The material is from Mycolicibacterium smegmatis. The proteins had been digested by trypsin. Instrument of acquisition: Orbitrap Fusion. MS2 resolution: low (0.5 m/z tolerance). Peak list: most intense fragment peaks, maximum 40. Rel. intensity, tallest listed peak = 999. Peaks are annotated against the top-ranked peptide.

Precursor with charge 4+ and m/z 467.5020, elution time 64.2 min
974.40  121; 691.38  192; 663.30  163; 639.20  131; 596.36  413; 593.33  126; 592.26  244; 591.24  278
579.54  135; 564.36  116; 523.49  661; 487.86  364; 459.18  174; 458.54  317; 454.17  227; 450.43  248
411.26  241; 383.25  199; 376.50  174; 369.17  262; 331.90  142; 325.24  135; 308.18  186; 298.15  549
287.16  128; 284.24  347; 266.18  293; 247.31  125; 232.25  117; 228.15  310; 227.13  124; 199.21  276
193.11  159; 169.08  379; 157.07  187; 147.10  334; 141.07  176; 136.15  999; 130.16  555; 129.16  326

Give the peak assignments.
129.16 is y1-H2O, 136.15 is immonium Y, 147.10 is y1, 228.15 is b2, 266.18 is y2-H2O, 284.24 is y2, 383.25 is y3, 454.17 is y4, 459.18 is y7^2, 487.86 is y8^2, 523.49 is y9^2, 591.24 is y5, 596.36 is b6, 639.20 is b12^2, 691.38 is b7-H2O, 974.40 is y8

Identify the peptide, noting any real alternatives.
VQAPAELLAGYYHAVHK - confident

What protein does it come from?
Chorismate synthase (MSMEG_0887, A0QQV2), residues 114 to 130.

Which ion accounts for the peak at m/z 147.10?
The annotation at m/z 147.10 is y1, which stands for the last residue (K), charge 1+.

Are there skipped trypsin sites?
Missed cleavages: none.

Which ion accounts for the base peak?
Ion immonium Y is the peak at m/z 136.15: the immonium ion of tyrosine.